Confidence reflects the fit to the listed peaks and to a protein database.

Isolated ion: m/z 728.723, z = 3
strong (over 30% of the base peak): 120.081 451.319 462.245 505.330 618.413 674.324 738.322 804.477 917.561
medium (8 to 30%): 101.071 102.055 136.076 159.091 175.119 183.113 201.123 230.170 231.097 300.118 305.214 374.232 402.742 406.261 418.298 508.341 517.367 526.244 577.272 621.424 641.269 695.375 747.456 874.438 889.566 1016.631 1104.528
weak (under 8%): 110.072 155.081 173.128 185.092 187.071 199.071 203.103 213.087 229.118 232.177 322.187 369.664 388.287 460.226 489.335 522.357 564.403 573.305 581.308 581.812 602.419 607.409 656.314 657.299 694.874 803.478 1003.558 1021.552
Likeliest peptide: (tmtpro)-TVIEGLVTESLPN(deam)GM(ox)FR
How sure: 0.99
Also possible: n/a
Molecular formula: C90[13C]7H159N21[15N]2O31S | Backbone bonds with an ion: 12 of 16 | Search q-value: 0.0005
Fragment matches: 102.055: imm. E, 120.081: imm. F, 175.119: y1, 305.214: cleaved tag, 322.187: y2, 369.664: y6++, 406.261: b1, 462.245: y4-CH4SO, 505.330: b2, 526.244: y4, 577.272: y5-CH4SO, 618.413: b3, 641.269: y5, 674.324: y6-CH4SO, 738.322: y6, 747.456: b4, 804.477: b5, 874.438: y8-CH4SO, 889.566: a6, 917.561: b6, 1016.631: b7, 1104.528: y10-CH4SO

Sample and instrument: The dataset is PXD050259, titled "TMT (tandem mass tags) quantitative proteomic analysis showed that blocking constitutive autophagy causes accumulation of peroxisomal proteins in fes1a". The sample material stems from Arabidopsis thaliana. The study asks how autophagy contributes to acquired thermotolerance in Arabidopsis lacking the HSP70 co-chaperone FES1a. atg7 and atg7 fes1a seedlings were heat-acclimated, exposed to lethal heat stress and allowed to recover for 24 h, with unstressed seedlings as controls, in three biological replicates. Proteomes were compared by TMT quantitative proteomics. Recorded for this sample: material: seedlings; medium: MS solid medium. The proteins were cleaved with trypsin. These are HCD spectra acquired on Q Exactive HF.